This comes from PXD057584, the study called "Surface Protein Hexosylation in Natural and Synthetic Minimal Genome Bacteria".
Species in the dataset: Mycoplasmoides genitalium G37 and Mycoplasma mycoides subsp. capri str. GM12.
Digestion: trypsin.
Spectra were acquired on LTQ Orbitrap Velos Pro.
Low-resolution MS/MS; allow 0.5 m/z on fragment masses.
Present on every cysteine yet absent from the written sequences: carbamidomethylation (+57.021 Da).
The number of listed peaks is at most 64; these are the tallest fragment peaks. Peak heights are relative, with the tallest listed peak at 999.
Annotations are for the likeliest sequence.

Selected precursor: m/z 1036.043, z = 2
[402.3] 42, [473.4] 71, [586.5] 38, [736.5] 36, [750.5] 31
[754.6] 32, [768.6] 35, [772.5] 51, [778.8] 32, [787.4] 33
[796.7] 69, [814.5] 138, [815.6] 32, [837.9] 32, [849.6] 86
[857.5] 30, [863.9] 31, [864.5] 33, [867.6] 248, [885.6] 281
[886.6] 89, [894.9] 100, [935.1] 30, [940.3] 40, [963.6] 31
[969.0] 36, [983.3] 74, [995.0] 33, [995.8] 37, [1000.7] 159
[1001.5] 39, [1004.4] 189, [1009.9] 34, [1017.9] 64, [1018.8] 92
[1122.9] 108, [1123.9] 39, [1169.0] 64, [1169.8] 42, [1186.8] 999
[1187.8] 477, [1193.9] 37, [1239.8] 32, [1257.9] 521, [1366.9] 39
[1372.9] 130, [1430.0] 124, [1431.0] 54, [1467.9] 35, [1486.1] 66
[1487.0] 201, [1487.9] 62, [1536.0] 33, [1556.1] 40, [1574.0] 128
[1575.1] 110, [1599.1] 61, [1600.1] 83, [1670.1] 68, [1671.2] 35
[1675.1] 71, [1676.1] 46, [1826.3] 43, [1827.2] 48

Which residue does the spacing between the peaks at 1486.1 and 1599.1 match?
The residue matching the gap of 113.0 is leucine or isoleucine (L/I), residue mass 113.1.

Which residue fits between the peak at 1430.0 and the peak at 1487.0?
The distance between the peaks is 57.0, which fits the residue mass of glycine (G), 57.0.

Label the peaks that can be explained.
473.4 (y5), 586.5 (y6 +I), 1257.9 (y13), 1372.9 (y14 +D), 1430.0 (y15 +G), 1487.0 (y16 +G), 1574.0 (y17 +S), 1675.1 (y18 +T), 894.9 (y19++ +L), 814.5 (b9), 1486.1 (b16), 1599.1 (b17 +I), 1670.1 (b18 +A), 1826.3 (b20 +GV), 754.6 (y8-NH3), 1239.8 (y13-H2O), 1556.1 (y17-H2O), 796.7 (b9-H2O), 867.6 (b10-H2O), 1467.9 (b16-H2O), 857.5 (a10), 885.6 (b10 or y9), 1186.8 (y12 or b13), 815.6 (b9 iso1), 1431.0 (y15 iso1), 1487.9 (y16 iso1), 1575.1 (y17 iso1), 1671.2 (b18 iso1), 1676.1 (y18 iso1), 1827.2 (b20 iso1)

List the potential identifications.
IGILTSGGDAPGM(ox)NNAIAGVVK (high); alternatively IGILTSGGDAP(ox)GMNNAIAGVVK (very low)
Too few site-determining ions to place the modification firmly.

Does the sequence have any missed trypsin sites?
The peptide contains none.